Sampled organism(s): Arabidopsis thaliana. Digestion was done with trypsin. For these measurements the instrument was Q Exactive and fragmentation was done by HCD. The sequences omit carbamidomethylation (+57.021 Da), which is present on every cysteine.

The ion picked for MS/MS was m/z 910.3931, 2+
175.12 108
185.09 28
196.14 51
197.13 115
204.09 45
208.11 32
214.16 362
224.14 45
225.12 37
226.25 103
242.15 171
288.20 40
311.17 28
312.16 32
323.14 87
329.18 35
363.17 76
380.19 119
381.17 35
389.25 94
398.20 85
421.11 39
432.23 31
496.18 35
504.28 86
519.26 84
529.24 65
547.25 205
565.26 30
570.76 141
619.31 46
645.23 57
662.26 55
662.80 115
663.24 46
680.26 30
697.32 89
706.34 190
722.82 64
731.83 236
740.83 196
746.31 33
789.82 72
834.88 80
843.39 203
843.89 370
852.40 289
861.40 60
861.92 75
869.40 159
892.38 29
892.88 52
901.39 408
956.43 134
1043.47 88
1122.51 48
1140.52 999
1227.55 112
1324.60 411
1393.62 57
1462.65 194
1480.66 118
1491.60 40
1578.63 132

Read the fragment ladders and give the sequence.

Precursor neutral mass is 1818.772 Da (m/z 910.3931, charge state 2+).

The y series goes from the C-terminus, and its starting value is water plus a proton (19.018):
y1 175.12: +156.10 = R
y2 288.20: +113.08 = L/I
y3 389.25: +101.05 = T
y4 504.28: +115.03 = D
y5 619.31: +115.03 = D
y6 706.34: +87.03 = S
y7 869.40: +163.06 = Y
y8 956.43: +87.03 = S
y9 1043.47: +87.04 = S
y10 1140.52: +97.05 = P
y11 1227.55: +87.03 = S
y12 1324.60: +97.05 = P
y13 1491.60: +167.00 = S(+79.97)
y14 1578.63: +87.03 = S
MH+ - last y ion: 241.15 = tentatively L/I + Q, order unknown

b series, reading in from the N-terminus, initial value a proton (1.007):
b2 242.15: +241.14 = tentatively L/I + Q, order unknown
b3 329.18: +87.03 = S
b4 496.18: +167.00 = S(+79.97)
b6 680.26: +184.08 = tentatively P + S, order unknown

These singly charged ions give only part of the sequence: {241.14}SS(ph)PSPSSYSDDTLR. L stands for leucine or isoleucine, which have the same mass.

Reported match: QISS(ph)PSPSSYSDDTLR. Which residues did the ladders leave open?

QI accounts for the 241.14 gap (calc. 241.143).
Peptide mass: 1818.767 Da (calculated).

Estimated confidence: very strong
Labelled peaks:
1140.52 y10
1324.60 y12
901.39 parent-18^2+
214.16 a2
740.83 y14-98^2+
706.34 y6
242.15 b2
869.40 y7
570.76 y10^2+
956.43 y8
1578.63 y14
1480.66 y14-98
662.80 y12^2+
1227.55 y11
175.12 y1
389.25 y3
697.32 y13-98^2+
1043.47 y9
504.28 y4
398.20 b4-98
789.82 y14^2+
861.40 parent-98^2+
1393.62 y13-98
662.26 b6-18
1122.51 y10-18
663.24 b6-17
619.31 y5
224.14 b2-18
1491.60 y13
288.20 y2
225.12 b2-17
496.18 b4
329.18 b3
746.31 y13^2+
312.16 b3-17
680.26 b6
185.09 PS internal
311.17 b3-18